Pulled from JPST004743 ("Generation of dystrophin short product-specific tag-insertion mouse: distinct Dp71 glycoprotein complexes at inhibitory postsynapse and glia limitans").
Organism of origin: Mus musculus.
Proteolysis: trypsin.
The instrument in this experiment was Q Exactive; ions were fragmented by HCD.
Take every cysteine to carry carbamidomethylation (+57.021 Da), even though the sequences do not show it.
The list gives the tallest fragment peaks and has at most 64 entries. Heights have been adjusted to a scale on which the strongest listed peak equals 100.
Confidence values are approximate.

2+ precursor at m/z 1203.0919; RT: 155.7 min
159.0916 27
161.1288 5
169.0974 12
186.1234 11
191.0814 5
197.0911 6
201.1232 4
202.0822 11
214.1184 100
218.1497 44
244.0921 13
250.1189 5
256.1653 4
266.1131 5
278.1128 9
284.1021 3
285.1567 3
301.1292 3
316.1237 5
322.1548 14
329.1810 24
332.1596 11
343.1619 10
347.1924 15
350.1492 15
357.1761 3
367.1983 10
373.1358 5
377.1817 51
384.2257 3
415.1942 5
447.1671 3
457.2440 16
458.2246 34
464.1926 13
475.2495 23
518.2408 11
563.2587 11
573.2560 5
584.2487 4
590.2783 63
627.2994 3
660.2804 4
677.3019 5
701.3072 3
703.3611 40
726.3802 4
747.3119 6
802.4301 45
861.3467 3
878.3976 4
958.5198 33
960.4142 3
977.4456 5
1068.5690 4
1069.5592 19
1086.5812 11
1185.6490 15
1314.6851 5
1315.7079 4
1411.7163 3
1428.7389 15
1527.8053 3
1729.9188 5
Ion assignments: no ion series assigned
Match: no confident match
Neutral mass: 2404.169 Da